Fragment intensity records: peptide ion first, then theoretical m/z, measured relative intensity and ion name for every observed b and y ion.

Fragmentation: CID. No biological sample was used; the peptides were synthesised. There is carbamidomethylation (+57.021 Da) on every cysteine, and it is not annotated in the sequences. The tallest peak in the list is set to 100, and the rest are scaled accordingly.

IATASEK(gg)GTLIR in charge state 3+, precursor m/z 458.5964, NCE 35
175.119   3 [y1]
185.128   17 [b2]
286.176   3 [b3]
288.203   8 [y2]
357.213   2 [b4]
401.287   22 [y3]
408.217   3 [b7^2]
436.727   4 [b8^2]
444.245   2 [b5]
465.772   1 [y7^2]
487.251   1 [b9^2]
502.335   9 [y4]
509.288   16 [y8^2]
543.793   1 [b10^2]
544.807   10 [y9^2]
559.356   21 [y5]
573.288   4 [b6]
595.330   100 [y10^2]
600.335   2 [b11^2]
630.849   35 [y11^2]
801.494   1 [y6]

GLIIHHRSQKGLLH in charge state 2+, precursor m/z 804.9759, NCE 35
269.161   2 [y2]
284.197   2 [b3]
382.245   1 [y3]
397.281   1 [b4]
439.266   7 [y4]
521.799   6 [b9^2]
534.340   13 [b5]
538.310   6 [y9^2]
567.361   8 [y5]
585.846   6 [b10^2]
614.357   4 [b11^2]
663.381   9 [y11^2]
671.399   16 [b6]
695.420   1 [y6]
719.923   11 [y12^2]
727.441   100 [b13^2]
776.465   10 [y13^2]
782.452   22 [y7]
827.500   9 [b7]
914.532   1 [b8]
938.553   8 [y8]
1042.590   10 [b9]
1075.612   21 [y9]
1170.685   19 [b10]
1212.671   5 [y10]
1340.791   5 [b12]
1453.875   14 [b13]

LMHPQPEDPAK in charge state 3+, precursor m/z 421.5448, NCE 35
147.113   8 [y1]
215.618   2 [y4^2]
218.150   2 [y2]
245.132   4 [b2]
280.140   1 [y5^2]
304.155   45 [b5^2]
315.203   100 [y3]
328.666   57 [y6^2]
352.681   5 [b6^2]
382.191   72 [b3]
392.695   2 [y7^2]
430.230   13 [y4]
441.222   75 [y8^2]
474.716   71 [b8^2]
479.243   2 [b4]
509.751   27 [y9^2]
523.242   4 [b9^2]
558.761   3 [b10^2]
559.272   7 [y5]
575.271   51 [y10^2]
607.302   54 [b5]
656.325   70 [y6]
704.355   3 [b6]
881.436   5 [y8]

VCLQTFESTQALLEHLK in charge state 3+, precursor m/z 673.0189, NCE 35
260.197   9 [y2]
373.190   3 [b3]
501.249   2 [b4]
526.298   4 [y4]
570.325   2 [y10^2]
602.297   2 [b5]
634.846   4 [y11^2]
639.382   4 [y5]
708.380   7 [y12^2]
749.365   2 [b6]
752.466   3 [y6]
758.904   17 [y13^2]
823.504   27 [y7]
879.475   100 [y15^2]
935.972   2 [b16^2]
951.562   1 [y8]
959.491   16 [y16^2]

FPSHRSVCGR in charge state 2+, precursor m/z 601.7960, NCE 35
175.119   11 [y1]
232.140   7 [y2]
245.128   7 [b2]
313.164   4 [b5^2]
332.160   11 [b3]
367.690   4 [y6^2]
436.219   43 [y7^2]
469.219   18 [b4]
479.735   36 [y8^2]
486.229   7 [b8^2]
491.239   21 [y4]
514.740   18 [b9^2]
528.262   11 [y9^2]
578.271   100 [y5]
625.320   7 [b5]
811.421   18 [b7]
871.432   7 [y7]
971.452   7 [b8]
1028.473   29 [b9]
1055.516   7 [y9]

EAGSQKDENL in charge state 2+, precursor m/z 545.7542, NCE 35
201.087   8 [b2]
246.145   35 [y2]
258.108   2 [b3]
309.658   12 [y5^2]
345.140   8 [b4]
358.664   4 [b7^2]
373.688   4 [y6^2]
375.187   4 [y3]
417.204   10 [y7^2]
423.185   8 [b8^2]
445.714   20 [y8^2]
473.199   20 [b5]
480.207   100 [b9^2]
481.233   27 [y9^2]
490.214   16 [y4]
601.294   22 [b6]
618.309   51 [y5]
716.321   6 [b7]
746.368   27 [y6]
833.400   6 [y7]
845.364   33 [b8]
890.421   41 [y8]
959.406   12 [b9]
961.458   8 [y9]

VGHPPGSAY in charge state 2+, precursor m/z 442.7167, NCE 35
182.081   56 [y1]
253.118   12 [y2]
294.156   20 [b3]
340.150   1 [y3]
352.180   14 [b8^2]
391.209   4 [b4]
397.172   1 [y4]
488.262   1 [b5]
494.225   5 [y5]
545.283   4 [b6]
591.277   26 [y6]
632.315   18 [b7]
703.352   100 [b8]
728.336   1 [y7]
785.358   4 [y8]